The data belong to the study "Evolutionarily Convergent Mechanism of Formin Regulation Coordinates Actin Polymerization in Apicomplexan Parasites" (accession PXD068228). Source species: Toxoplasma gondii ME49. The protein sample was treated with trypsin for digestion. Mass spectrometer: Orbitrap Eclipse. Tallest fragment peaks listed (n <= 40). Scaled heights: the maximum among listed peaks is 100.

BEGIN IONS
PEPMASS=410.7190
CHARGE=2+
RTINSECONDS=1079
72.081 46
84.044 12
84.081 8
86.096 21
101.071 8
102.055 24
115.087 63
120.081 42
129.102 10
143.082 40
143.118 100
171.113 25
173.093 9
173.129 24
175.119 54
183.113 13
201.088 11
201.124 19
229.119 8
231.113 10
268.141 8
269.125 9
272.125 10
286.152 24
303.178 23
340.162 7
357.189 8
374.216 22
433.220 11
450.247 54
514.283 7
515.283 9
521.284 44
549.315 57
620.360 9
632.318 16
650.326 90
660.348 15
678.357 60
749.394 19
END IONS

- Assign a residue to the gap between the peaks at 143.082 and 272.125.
  For a gap of 129.043, the match is glutamate (E), with residue mass 129.043.

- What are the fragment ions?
  175.119 = y(1) +R; 303.178 = y(2) +Q; 450.247 = y(3) +F; 549.315 = y(4) +V; 678.357 = y(5) +E; 749.394 = y(6) +A; 143.082 = b(2) +AA; 272.125 = b(3) +E; 286.152 = y(2)-NH3; 433.220 = y(3)-NH3; 660.348 = y(5)-H2O; 115.087 = a(2); 173.093 = int(AE-CO); 201.088 = int(AE); 201.124 = int(EV-CO); 229.119 = int(EV); 72.081 = imm V; 84.044 = imm E-H2O; 101.071 = imm Q; 102.055 = imm E; 120.081 = imm F

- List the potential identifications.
  AAEVFQR (0.90) or AVEFAQR (0.05)
The fragments do not clearly separate these candidates.

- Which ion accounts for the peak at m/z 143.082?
  The peak at m/z 143.082 comes from b(2), that is, the first 2 residues (AA), charge 1+.

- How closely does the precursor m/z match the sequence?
  We calculate m/z 410.7192, so the error is -0.6 ppm.